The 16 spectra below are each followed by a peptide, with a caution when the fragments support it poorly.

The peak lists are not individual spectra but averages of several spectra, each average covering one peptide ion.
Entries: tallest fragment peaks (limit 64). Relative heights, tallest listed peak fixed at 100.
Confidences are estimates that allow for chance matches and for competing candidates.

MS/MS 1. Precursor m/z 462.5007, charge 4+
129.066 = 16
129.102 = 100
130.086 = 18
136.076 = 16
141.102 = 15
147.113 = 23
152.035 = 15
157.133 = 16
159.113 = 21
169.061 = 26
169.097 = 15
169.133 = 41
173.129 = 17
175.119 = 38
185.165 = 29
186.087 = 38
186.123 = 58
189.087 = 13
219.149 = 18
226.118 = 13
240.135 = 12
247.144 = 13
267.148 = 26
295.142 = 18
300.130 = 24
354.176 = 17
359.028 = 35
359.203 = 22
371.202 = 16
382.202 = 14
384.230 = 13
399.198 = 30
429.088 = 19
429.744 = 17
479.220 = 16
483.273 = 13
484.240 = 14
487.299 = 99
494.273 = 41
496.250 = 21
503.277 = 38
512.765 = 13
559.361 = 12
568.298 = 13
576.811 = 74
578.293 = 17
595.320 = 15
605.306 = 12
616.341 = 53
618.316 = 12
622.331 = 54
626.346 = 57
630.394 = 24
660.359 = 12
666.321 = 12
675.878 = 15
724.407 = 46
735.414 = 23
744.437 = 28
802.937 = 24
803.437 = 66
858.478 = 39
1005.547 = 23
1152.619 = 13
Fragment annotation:
147.113,y1
487.299,y4
616.341,y5
744.437,y6
858.478,y7
429.744,y7++
1005.547,y8
503.277,y8++
1152.619,y9
576.811,y9++
626.346,y10++
675.878,y11++
724.407,y12++
483.273,y12+++
186.087,b2
129.102,y1-H2O
130.086,y1-NH3
494.273,y8-H2O++
568.298,y9-NH3++
169.061,b2-NH3
479.220,b5-H2O
578.293,b6-H2O
219.149,int. VF-CO
247.144,int. VF
267.148,int. FF-CO
295.142,int. FF
Plausible peptides:
* GQN[Deamidated]VPVVFFNKEPSRK | confident
Monoisotopic mass: 1845.9737 Da
Backbone bonds with an ion: 11 of 15
From protein: D-galactose/methyl-galactoside binding periplasmic protein MglB (mglB, P0AEE5)
Protein's organism: Escherichia coli

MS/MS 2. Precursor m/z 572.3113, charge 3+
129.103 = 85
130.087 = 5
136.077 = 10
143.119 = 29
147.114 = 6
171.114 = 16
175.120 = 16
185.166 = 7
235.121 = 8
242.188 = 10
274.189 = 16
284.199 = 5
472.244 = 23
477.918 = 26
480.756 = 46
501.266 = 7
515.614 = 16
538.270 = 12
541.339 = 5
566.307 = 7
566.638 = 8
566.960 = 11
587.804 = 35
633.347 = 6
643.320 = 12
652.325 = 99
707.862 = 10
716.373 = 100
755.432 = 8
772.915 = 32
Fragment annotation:
175.120,y1
633.347,y6
480.756,y9++
538.270,y10++
587.804,y11++
652.325,y12++
716.373,y13++
477.918,y13+++
772.915,y14++
515.614,y14+++
171.114,b2
284.199,b3
541.339,b5
755.432,b7
472.244,y9-NH3++
643.320,y12-H2O++
707.862,y13-NH3++
143.119,a2
566.307,precursor-H2O+++
566.638,precursor-NH3+++
242.188,int. IK
Plausible peptides:
* GLIKEVDQQASTGGRR | confident
Monoisotopic mass: 1713.9122 Da
Backbone bonds with an ion: 8 of 15
From protein: DNA-binding transcriptional dual regulator NagC (nagC, P0AF20)
Protein's organism: Escherichia coli

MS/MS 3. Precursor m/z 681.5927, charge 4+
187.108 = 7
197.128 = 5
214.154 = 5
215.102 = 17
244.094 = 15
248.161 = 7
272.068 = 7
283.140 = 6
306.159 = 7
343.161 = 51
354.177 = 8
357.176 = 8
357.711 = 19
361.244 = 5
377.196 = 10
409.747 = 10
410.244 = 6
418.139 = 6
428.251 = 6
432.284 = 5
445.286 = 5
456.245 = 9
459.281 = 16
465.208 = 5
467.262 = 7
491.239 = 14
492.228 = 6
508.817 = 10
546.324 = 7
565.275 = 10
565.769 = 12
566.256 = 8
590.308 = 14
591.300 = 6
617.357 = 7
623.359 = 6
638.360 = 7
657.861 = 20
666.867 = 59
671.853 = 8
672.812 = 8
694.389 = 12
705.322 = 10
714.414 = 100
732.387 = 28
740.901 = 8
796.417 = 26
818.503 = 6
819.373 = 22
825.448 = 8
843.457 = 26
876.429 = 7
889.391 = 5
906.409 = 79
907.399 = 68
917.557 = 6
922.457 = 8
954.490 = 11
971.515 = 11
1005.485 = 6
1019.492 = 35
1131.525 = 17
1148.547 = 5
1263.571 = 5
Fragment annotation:
248.161,y2
361.244,y3
432.284,y4
546.324,y5
617.357,y6
714.414,y7
357.711,y7++
843.457,y8
971.515,y9
409.747,b7++
917.557,b8
459.281,b8++
508.817,b9++
638.360,b12++
666.867,b13++
732.387,b14++
825.448,y8-H2O
954.490,y9-NH3
657.861,b13-H2O++
187.108,int. VD-CO
197.128,int. PV
215.102,int. VD
283.140,int. PAN
354.177,int. PANA
418.139,int. Q[Deamidated]C[Carbamidomethyl]Q
467.262,int. PANAL
410.244,b7++ isotope
Plausible peptides:
* HKDKPVIVVDGSGMQ[Deamidated]C[Carbamidomethyl]QEPANALTK | likely
* HKDKPVIVVDGSGMQC[Carbamidomethyl]Q[Deamidated]EPANALTK | unlikely
The peaks do not settle the modification site.
From protein: Uncharacterized protein YibN (yibN, P0AG27)
Protein's organism: Escherichia coli

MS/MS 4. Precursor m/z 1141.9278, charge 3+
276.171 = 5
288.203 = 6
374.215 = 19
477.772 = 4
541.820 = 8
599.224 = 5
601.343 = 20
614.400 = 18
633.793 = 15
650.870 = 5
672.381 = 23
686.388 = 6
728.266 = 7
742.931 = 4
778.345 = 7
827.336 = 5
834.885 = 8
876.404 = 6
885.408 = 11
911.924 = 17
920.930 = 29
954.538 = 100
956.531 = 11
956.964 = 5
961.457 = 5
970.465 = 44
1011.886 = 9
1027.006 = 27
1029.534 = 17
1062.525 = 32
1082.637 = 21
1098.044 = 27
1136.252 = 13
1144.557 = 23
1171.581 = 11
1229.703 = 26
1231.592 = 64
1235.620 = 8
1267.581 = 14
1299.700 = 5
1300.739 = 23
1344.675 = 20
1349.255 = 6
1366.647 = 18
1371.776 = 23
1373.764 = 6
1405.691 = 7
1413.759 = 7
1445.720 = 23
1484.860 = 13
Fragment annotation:
288.203,y2
614.400,y5
954.538,y8
477.772,y8++
1082.637,y9
541.820,y9++
1229.703,y10
1300.739,y11
650.870,y11++
1371.776,y12
686.388,y12++
1484.860,y13
742.931,y13++
599.224,b6
728.266,b7
827.336,b8
778.345,b14++
834.885,b15++
885.408,b16++
920.930,b17++
970.465,b18++
1027.006,b19++
1062.525,b20++
1098.044,b21++
1171.581,b22++
1235.620,b23++
1405.691,b26++
876.404,b16-H2O++
911.924,b17-H2O++
961.457,b18-H2O++
1136.252,precursor-NH3+++
276.171,int. FK
Plausible peptides:
* GSMDAHEVNSLREEITAVLAAFKPQDQVVLR | confident
Monoisotopic mass: 3422.7616 Da
Backbone bonds with an ion: 15 of 30
From protein: Probable protease SohB (sohB, P0AG14)
Protein's organism: Escherichia coli

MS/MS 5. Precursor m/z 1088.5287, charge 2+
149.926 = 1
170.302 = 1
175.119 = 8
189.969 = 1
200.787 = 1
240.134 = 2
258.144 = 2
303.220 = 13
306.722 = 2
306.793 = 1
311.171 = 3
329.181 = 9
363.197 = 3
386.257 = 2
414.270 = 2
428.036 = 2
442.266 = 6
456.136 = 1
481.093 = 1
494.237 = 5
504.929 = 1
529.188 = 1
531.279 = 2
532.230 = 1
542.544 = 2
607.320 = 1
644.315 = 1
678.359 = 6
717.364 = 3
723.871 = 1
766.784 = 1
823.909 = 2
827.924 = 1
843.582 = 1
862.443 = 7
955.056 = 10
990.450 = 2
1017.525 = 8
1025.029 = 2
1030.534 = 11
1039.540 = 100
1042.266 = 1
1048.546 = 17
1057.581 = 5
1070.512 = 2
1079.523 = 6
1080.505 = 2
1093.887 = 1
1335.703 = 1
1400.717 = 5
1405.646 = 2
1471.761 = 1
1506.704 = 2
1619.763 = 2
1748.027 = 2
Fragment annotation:
175.119,y1
363.197,y3
494.237,y4
607.320,y5
678.359,y6
258.144,b3
329.181,b4
442.266,b5
1017.525,b10
531.279,y10-H3PO4++
240.134,b3-H2O
311.171,b4-H2O
1400.717,b14-H3PO4
1471.761,b15-H3PO4
414.270,a5
1039.540,precursor-H3PO4++
1079.523,precursor-H2O++
Plausible peptides:
* GVTAIITMTES[Phospho]GRTALMTSR | possible
* GVTAIITMTESGRT[Phospho]ALMTSR | unlikely
The peaks do not settle the modification site.
From protein: Pyruvate kinase II (pykA, P21599)
Protein's organism: Escherichia coli

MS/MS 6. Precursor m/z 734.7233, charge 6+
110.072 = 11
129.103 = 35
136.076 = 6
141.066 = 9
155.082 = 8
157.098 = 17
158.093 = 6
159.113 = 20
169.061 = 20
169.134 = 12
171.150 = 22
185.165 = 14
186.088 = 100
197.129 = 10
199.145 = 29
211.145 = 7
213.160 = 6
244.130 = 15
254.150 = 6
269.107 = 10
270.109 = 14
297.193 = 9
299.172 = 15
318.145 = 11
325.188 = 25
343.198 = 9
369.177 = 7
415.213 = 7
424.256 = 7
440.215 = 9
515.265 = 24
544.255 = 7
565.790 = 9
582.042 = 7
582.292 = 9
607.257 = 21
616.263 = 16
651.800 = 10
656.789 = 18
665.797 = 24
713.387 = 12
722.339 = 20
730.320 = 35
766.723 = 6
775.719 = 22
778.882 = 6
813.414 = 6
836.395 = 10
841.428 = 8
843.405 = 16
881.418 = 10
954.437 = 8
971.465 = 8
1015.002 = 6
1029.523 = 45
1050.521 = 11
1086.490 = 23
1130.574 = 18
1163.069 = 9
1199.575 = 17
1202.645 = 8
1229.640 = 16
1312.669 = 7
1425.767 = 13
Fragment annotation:
1029.523,y8
515.265,y8++
1130.574,y9
565.790,y9++
1229.640,y10
1425.767,y12
713.387,y12++
157.098,b2
244.130,b3
343.198,b4
325.188,b4-H2O
424.256,b5-H2O
129.103,a2
270.109,int. PGD
297.193,int. KPA
369.177,int. PGDV
440.215,int. PGDVA
110.072,imm(H)
136.076,imm(Y)
Plausible peptides:
* GVSVVVLPGDVALKPAPEGATTHWYHAPQPVVTPEEEELRK | possible

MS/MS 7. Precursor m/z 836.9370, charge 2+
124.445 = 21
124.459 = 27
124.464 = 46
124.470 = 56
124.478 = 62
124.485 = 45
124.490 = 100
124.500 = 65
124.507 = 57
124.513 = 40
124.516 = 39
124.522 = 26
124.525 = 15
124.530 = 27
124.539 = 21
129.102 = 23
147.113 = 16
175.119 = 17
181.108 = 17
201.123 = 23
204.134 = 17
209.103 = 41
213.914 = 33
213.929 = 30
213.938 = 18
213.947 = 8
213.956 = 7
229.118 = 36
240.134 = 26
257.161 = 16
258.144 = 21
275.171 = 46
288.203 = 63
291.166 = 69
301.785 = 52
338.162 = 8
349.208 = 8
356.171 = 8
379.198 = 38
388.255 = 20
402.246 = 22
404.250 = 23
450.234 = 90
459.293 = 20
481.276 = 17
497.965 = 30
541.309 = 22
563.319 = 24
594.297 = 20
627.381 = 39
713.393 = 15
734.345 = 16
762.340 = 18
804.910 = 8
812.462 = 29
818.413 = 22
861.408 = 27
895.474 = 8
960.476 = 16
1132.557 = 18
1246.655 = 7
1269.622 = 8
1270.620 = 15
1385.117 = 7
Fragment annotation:
175.119,y1
288.203,y2
895.474,y8
1246.655,y11
209.103,b2
356.171,b3
338.162,b3-H2O
181.108,a2
Plausible peptides:
* HAFATHLLNHGADLR | probable
Monoisotopic mass: 1671.8594 Da
Backbone bonds with an ion: 6 of 14
From protein: Tyrosine recombinase XerD (xerD, P0A8P8)
Protein's organism: Escherichia coli

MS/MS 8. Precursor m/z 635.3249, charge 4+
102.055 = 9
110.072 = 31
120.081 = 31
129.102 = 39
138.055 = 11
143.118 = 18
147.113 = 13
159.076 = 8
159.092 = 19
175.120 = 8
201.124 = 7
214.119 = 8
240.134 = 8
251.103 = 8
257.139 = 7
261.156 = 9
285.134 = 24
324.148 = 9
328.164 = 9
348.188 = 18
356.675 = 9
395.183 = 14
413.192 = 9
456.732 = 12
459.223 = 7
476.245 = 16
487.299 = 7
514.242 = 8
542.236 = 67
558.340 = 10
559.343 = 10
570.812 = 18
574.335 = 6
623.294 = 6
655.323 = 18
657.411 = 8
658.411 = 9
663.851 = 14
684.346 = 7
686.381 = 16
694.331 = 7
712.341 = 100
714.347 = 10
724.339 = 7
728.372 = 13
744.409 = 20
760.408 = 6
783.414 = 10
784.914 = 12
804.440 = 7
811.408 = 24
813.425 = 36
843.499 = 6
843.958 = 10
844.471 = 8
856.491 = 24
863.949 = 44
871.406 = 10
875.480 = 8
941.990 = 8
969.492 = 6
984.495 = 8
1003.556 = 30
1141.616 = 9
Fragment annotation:
147.113,y1
1141.616,y10
285.134,b2
413.192,b3
542.236,b4
655.323,b5
328.164,b5++
712.341,b6
356.675,b6++
811.408,b7
456.732,b8++
969.492,b9
129.102,y1-H2O
459.223,y4-H2O
395.183,b3-H2O
694.331,b6-H2O
476.245,b9-H2O++
257.139,a2
514.242,a4
684.346,a6
783.414,a7
159.076,int. TG
201.124,int. VT
261.156,int. FI
324.148,int. WH
102.055,imm(E)
110.072,imm(H)
120.081,imm(F)
159.092,imm(W)
Plausible peptides:
* HFQELGVTGLEWHFIGPLQSN[Deamidated]K | probable
* HFQ[Deamidated]ELGVTGLEWHFIGPLQSNK | unlikely
The peaks do not settle the modification site.
Monoisotopic mass: 2537.2703 Da
Backbone bonds with an ion: 10 of 21
From protein: Pyridoxal phosphate homeostasis protein (yggS, P67080)
Protein's organism: Escherichia coli

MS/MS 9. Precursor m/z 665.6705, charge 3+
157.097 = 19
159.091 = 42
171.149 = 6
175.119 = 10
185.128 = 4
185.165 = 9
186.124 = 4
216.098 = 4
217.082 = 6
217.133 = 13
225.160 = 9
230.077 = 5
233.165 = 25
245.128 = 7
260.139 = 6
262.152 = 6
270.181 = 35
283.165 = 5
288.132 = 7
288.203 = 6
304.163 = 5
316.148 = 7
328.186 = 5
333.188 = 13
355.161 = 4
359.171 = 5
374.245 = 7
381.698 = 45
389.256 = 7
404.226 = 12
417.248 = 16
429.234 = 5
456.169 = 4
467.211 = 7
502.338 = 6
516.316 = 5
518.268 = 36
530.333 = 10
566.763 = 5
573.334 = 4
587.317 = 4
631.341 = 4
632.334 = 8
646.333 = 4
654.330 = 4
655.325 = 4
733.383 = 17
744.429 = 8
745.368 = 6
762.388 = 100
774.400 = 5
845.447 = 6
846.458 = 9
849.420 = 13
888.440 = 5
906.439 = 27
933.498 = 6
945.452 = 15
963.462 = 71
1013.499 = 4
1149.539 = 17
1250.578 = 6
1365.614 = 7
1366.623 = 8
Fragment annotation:
175.119,y1
262.152,y2
333.188,y3
404.226,y4
157.097,b2
270.181,b3
417.248,b4
530.333,b5
744.429,b7
245.128,y2-NH3
745.368,y7-H2O
566.763,y11-H2O++
389.256,a4
502.338,a5
316.148,int. VDT
328.186,int. LVD
374.245,int. LFL
429.234,int. LVDT
159.091,imm(W)
Plausible peptides:
* GVLFLVDTWGGSPFN[Deamidated]AASR | confident
Monoisotopic mass: 1993.9898 Da
Backbone bonds with an ion: 9 of 18
From protein: PTS system mannose-specific EIIAB component (manX, P69797)
Protein's organism: Escherichia coli

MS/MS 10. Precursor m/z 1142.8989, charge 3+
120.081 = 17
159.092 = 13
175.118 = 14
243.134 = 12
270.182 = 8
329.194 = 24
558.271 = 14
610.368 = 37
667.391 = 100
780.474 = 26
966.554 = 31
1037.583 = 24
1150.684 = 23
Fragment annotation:
175.118,y1
329.194,y3
610.368,y6
667.391,y7
780.474,y8
966.554,y9
1037.583,y10
1150.684,y11
558.271,b6
243.134,int. LE
270.182,int. GVL
120.081,imm(F)
159.092,imm(W)
Plausible peptides:
* GLC[Carbamidomethyl]AGVLEETVSC[Carbamidomethyl]FADNPENILAWLGPAIGPR | probable
Monoisotopic mass: 3425.6748 Da
Backbone bonds with an ion: 9 of 31
From protein: Purine nucleoside phosphorylase YfiH (yfiH, P33644)
Protein's organism: Escherichia coli

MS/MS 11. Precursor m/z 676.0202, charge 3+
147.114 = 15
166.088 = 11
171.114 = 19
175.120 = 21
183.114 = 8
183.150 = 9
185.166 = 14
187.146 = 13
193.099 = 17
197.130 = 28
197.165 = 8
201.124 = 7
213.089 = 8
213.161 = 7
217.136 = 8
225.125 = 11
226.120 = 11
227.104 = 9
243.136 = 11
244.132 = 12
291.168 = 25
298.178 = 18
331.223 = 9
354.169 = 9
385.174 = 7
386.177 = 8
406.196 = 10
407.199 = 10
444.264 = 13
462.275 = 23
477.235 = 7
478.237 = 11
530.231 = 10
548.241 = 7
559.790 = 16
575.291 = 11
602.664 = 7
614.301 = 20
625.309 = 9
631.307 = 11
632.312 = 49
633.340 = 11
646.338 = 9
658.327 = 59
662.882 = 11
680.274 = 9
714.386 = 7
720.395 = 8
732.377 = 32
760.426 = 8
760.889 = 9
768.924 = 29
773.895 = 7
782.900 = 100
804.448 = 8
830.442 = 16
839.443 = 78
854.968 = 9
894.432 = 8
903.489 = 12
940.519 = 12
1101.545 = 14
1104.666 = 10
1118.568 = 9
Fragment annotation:
175.120,y1
331.223,y2
1118.568,y9
559.790,y9++
625.309,y10++
732.377,y12++
782.900,y13++
839.443,y14++
903.489,y15++
602.664,y15+++
462.275,b4
1101.545,y9-NH3
773.895,y13-H2O++
830.442,y14-H2O++
444.264,b4-H2O
760.426,b7-NH3
193.099,a2
Plausible peptides:
* GYKLTLTMPETMSIERR | confident
Monoisotopic mass: 2025.0387 Da
Backbone bonds with an ion: 8 of 16
From protein: Cysteine synthase A (cysK, P0ABK5)
Protein's organism: Escherichia coli

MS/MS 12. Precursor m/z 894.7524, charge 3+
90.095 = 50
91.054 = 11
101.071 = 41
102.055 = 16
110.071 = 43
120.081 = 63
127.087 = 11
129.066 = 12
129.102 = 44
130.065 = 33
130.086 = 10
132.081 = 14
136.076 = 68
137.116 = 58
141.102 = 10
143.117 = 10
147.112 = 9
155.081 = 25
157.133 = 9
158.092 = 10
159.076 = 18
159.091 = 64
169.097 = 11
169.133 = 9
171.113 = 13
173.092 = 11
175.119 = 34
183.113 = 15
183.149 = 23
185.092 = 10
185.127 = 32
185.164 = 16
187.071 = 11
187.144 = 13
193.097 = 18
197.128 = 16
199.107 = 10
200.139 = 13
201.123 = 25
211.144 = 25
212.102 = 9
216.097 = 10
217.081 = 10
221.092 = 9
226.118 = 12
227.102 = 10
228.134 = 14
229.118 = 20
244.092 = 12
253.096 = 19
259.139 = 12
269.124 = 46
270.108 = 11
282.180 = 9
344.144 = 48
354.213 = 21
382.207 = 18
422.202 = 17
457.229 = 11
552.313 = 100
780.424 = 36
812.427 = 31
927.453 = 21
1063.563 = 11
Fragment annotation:
147.112,y1
221.092,b2
129.102,y1-H2O
130.086,y1-NH3
193.097,a2
102.055,imm(E)
120.081,imm(F)
136.076,imm(Y)
Plausible peptides:
* GYELGKDITLAMDC[Carbamidomethyl]AASEFYKDGK | possible
* LGGHYGEPGMQLFVYGREEGNDTR | unlikely
Another sequence also explains some of the peaks.

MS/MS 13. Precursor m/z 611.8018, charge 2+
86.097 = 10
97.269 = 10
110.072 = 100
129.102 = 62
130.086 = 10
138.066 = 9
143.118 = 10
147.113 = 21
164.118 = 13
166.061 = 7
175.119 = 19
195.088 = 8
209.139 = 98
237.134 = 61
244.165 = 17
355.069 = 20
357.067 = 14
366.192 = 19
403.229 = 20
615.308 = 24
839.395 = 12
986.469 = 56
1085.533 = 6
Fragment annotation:
175.119,y1
403.229,y3
615.308,y5
839.395,y7
986.469,y8
1085.533,y9
237.134,b2
366.192,b3-H2O
209.139,a2
110.072,imm(H)
Plausible peptides:
* HVFSHPDVER | confident
Monoisotopic mass: 1221.5891 Da
Backbone bonds with an ion: 6 of 9
From protein: Deoxyguanosinetriphosphate triphosphohydrolase (dgt, P15723)
Protein's organism: Escherichia coli

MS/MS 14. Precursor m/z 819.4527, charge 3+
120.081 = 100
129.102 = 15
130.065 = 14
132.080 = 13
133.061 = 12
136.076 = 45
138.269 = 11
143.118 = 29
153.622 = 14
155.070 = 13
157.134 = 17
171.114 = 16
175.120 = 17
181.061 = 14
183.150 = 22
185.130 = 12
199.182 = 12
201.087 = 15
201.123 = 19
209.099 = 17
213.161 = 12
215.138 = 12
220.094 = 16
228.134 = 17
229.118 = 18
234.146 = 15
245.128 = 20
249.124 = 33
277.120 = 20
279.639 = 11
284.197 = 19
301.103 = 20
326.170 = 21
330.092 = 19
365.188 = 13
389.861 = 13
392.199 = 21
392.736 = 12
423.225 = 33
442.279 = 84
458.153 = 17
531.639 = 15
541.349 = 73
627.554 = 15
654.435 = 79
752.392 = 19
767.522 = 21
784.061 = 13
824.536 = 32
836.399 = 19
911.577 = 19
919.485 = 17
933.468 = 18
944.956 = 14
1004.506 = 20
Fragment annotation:
175.120,y1
442.279,y4
541.349,y5
654.435,y6
767.522,y7
824.536,y8
911.577,y9
171.114,b2
284.197,b3
143.118,a2
201.087,int. AE
201.123,int. IS
213.161,int. IV
229.118,int. LD
326.170,int. PLD
423.225,int. PPLD
120.081,imm(F)
136.076,imm(Y)
Plausible peptides:
* GLIPPLDFISYAEESGLIVPLGR | probable
Monoisotopic mass: 2455.3363 Da
Backbone bonds with an ion: 9 of 22
From protein: Cyclic di-GMP phosphodiesterase PdeR (pdeR, P77334)
Protein's organism: Escherichia coli

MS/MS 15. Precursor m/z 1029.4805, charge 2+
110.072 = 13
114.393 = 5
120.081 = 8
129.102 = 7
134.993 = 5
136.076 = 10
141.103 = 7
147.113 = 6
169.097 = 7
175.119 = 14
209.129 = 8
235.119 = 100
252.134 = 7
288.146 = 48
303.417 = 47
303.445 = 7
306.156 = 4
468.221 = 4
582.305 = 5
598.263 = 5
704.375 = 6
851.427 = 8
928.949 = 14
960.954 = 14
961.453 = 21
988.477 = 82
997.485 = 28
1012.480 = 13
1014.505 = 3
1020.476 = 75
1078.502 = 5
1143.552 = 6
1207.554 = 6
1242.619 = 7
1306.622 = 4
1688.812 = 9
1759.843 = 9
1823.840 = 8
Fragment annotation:
175.119,y1
582.305,y4
1078.502,y8
1207.554,y9
1306.622,y10
1823.840,y15
960.954,y16++
235.119,b2
306.156,b3
851.427,b8
704.375,y6-CH4SO
1014.505,y8-CH4SO
1143.552,y9-CH4SO
1242.619,y10-CH4SO
1688.812,y14-CH4SO
1759.843,y15-CH4SO
928.949,y16-CH4SO++
288.146,b3-H2O
997.485,precursor-CH4SO++
1020.476,precursor-H2O++
141.103,int. PA-CO
169.097,int. PA
468.221,int. PAGNQ
110.072,imm(H)
120.081,imm(F)
136.076,imm(Y)
961.453,y16++ isotope
Plausible peptides:
* HPAGNQFVEYFGEM[Oxidation]LFR | confident
Monoisotopic mass: 2056.9465 Da
Backbone bonds with an ion: 8 of 16

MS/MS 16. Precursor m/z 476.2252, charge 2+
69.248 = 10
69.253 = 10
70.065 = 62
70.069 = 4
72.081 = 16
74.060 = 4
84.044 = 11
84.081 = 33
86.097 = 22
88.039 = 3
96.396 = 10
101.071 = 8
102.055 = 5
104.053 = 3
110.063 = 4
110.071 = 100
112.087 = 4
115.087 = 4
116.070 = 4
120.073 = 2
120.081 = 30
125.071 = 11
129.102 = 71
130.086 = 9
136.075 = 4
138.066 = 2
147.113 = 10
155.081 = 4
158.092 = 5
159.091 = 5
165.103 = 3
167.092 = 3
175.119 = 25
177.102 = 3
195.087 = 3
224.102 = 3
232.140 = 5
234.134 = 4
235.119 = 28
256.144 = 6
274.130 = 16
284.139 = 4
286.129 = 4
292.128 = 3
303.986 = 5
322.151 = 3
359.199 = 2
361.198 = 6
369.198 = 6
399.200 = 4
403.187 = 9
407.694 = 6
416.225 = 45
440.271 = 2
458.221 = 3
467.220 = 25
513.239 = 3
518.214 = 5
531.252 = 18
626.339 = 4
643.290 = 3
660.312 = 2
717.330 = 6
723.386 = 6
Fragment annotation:
175.119,y1
416.225,y4
531.252,y5
717.330,y6
407.694,y7++
235.119,b2
158.092,y1-NH3
399.200,y4-NH3
513.239,y5-H2O
403.187,b3-H2O
518.214,b4-H2O
467.220,precursor-H2O++
155.081,int. GP
256.144,int. PW-CO
284.139,int. PW
70.065,imm(P)
110.071,imm(H)
112.087,imm(R-NH3)
159.091,imm(W)
Plausible peptides:
* HPWN[Deamidated]GPSR | confident
Monoisotopic mass: 950.4359 Da
Backbone bonds with an ion: 5 of 7

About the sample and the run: Material from Escherichia coli was analysed. MS2 fragmentation method: HCD.